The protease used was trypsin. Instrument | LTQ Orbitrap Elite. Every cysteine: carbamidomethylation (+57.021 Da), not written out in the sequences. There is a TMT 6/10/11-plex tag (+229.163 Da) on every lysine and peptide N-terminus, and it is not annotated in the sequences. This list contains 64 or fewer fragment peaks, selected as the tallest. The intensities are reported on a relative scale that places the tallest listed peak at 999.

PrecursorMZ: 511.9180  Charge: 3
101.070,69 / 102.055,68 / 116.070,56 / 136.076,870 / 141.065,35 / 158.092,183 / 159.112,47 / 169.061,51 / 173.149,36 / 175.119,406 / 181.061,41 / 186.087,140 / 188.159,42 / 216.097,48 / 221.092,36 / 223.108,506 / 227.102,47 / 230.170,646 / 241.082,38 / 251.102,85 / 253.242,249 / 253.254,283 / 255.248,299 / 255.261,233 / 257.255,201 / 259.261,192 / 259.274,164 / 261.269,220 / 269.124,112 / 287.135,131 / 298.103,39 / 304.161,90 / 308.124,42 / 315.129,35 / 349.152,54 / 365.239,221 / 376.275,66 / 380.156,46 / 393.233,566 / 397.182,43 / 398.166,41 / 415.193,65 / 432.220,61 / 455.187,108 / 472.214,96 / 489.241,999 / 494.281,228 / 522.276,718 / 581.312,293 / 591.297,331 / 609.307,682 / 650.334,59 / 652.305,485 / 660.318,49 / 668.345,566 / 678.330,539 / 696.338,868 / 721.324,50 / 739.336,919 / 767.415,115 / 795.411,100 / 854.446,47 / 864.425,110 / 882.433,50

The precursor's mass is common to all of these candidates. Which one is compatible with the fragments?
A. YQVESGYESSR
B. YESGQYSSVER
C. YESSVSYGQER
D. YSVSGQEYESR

Best fit: C
The counts of b and y ions that match are 2 for A, 5 for B, 12 for C and 2 for D.

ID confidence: 0.99
Fragment assignments: y4+ (489.24), y6+ (739.34), imm. Y (136.08), b4+ (696.34), b2+ (522.28), b3+ (609.31), tag ion (230.17), b1+ (393.23), a4+ (668.35), b4-H2O+ (678.33), int(SY-CO) (223.11), y5+ (652.31), y1+ (175.12), b3-H2O+ (591.30), a3+ (581.31), a2+ (494.28), a1+ (365.24), y1-NH3+ (158.09), int(GQ) (186.09), y2-NH3+ (287.14), a5+ (767.42), b6-H2O+ (864.43), b5+ (795.41), y4-NH3+ (472.21), y2+ (304.16), int(SY) (251.10), imm. Q (101.07), imm. E (102.06), y3-NH3+ (415.19), y3+ (432.22), int(YGQ) (349.15), y6-H2O+ (721.32), b6+ (882.43), a6+ (854.45), int(SYG) (308.12), int(YG) (221.09), int(GQE) (315.13)